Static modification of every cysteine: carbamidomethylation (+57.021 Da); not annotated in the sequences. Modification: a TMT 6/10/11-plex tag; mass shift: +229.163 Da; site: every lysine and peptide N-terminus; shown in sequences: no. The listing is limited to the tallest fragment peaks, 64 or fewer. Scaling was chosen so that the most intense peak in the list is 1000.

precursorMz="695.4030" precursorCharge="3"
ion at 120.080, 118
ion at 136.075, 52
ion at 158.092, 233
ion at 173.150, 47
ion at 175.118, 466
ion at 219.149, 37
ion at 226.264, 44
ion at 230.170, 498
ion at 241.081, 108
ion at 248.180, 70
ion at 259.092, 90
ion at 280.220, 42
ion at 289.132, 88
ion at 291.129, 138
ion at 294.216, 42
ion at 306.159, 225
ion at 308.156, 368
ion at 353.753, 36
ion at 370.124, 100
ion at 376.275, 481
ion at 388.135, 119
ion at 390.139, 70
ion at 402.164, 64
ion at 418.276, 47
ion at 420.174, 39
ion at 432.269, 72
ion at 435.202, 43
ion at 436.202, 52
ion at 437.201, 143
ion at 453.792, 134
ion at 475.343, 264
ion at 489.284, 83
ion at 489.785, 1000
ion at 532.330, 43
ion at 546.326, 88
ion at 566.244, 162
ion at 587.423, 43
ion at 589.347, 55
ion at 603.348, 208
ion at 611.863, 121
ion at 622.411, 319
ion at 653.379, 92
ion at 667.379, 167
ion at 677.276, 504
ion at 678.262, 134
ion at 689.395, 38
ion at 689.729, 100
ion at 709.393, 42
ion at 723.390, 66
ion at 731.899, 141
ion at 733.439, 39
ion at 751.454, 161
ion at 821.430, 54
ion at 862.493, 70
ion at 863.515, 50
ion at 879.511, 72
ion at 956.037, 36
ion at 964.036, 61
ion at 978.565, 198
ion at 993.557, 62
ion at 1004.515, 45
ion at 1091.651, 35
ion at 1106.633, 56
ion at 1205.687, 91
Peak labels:
376.275: y1 +K
475.343: y2 +V
622.411: y3 +F
751.454: y4 +E
879.511: y5 +Q
993.557: y6 +N
1106.633: y7 +I
587.423: b1 +K
294.216: b1^2
432.269: b3^2 +FE
978.565: b4 +D
489.785: b4^2
1091.651: b5 +I
546.326: b5^2
1205.687: b6 +N
603.348: b6^2
667.379: b7^2 +Q
731.899: b8^2 +E
733.439: y4-H2O
862.493: y5-NH3
723.390: b8-NH3^2
689.395: p-H2O^3
689.729: p-NH3^3
120.080: imm(F)
230.170: cleaved tag
Peptide candidates: {"KFEDINQEFVK": "near certain"}
PTMs: only the fixed ones | Molecular formula: C88[13C]12H157N18[15N]3O26 | Species: Homo sapiens | Measured neutral mass: 2083.187 Da | Residues the ladder does not order: F2-E3

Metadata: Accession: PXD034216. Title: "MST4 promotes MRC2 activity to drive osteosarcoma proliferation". Species sampled: Homo sapiens. enzyme=trypsin. The fragmentation method was HCD, and the measurements were made on Orbitrap Fusion.